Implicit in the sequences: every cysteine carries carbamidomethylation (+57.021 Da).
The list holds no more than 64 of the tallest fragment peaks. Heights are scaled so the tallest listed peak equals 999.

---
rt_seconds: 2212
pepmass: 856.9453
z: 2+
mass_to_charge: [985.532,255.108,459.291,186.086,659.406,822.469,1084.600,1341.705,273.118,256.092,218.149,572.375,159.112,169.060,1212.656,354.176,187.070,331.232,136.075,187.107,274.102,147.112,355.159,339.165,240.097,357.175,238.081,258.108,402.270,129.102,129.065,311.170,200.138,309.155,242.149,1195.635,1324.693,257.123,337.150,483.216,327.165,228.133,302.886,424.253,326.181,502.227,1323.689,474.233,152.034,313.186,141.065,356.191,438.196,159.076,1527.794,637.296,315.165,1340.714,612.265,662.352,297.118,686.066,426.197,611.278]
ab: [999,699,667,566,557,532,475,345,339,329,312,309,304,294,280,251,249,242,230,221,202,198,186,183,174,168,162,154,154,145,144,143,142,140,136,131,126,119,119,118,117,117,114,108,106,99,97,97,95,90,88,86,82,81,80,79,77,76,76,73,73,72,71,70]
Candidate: GQSVQ[+0.9840]QVYYSIGALAK [98%]
Modified residues: deamidation on Q5; Precursor mass error: -1.2 ppm; Backbone bonds with an ion: 14 of 15; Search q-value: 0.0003; Taxon: Mus musculus
Fragment assignments: [(129.065, "int. GA"), (129.102, "y1-H2O"), (136.075, "Y immonium"), (147.112, "y1"), (159.112, "int. SV-CO"), (169.060, "b2-NH3"), (186.086, "b2"), (187.107, "int. SV"), (200.138, "y2-H2O"), (218.149, "y2"), (228.133, "int. QV"), (242.149, "int. IGA"), (255.108, "b3-H2O"), (256.092, "b3-NH3"), (258.108, "int. Q[+0.9840]Q"), (273.118, "b3"), (313.186, "int. GALA"), (315.165, "int. QSV"), (331.232, "y3"), (354.176, "b4-H2O"), (355.159, "b4-NH3"), (357.175, "int. VQ[+0.9840]Q"), (402.270, "y4"), (426.197, "int. VYY"), (459.291, "y5"), (483.216, "b5-H2O"), (572.375, "y6"), (611.278, "b6-H2O"), (612.265, "b6-NH3"), (659.406, "y7"), (662.352, "y12-H2O++"), (822.469, "y8"), (985.532, "y9"), (1084.600, "y10"), (1195.635, "y11-NH3"), (1212.656, "y11"), (1323.689, "y12-H2O"), (1324.693, "y12-H2O isotope"), (1341.705, "y12"), (1527.794, "y14")]

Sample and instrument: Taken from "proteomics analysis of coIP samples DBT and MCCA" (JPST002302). The origin of the sample is Mus musculus. Conditions of this sample: genotype: wild type; treatment: anti-DBT antibody pull-down. Protease: trypsin. Instrument: Q Exactive; fragmentation: HCD.